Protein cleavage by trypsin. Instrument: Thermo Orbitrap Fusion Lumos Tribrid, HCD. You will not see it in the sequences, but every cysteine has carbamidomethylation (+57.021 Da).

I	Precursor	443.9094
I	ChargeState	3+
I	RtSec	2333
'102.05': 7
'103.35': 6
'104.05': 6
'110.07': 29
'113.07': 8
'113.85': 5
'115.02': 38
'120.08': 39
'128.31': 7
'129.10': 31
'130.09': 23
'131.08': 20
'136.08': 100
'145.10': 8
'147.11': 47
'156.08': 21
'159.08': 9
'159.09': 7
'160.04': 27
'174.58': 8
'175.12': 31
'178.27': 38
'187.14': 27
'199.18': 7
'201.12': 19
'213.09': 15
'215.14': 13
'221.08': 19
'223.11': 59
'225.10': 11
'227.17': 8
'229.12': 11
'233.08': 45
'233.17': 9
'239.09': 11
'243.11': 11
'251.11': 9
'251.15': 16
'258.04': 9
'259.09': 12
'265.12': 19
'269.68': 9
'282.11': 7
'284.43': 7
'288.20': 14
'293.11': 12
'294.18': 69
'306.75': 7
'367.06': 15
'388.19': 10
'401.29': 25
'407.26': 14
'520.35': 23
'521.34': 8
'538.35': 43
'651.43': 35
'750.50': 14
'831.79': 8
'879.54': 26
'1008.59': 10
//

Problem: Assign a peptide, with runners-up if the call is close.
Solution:
#1 ASYEEVLHLLR, 99%

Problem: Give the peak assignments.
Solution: 175.12 -> y_1+; 288.20 -> y_2+; 401.29 -> y_3+; 538.35 -> y_4+; 269.68 -> y_4++; 651.43 -> y_5+; 750.50 -> y_6+; 879.54 -> y_7+; 1008.59 -> y_8+; 159.08 -> b_2+; 131.08 -> a_2+; 102.05 -> imm(E); 110.07 -> imm(H); 136.08 -> imm(Y)

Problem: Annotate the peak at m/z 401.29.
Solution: Peak m/z 401.29 -> y_3+: the last 3 residues (LLR), charge 1+.

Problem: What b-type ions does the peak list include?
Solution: b2.

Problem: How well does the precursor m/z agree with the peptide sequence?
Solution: Error -1.9 ppm vs. calculated m/z 443.9102.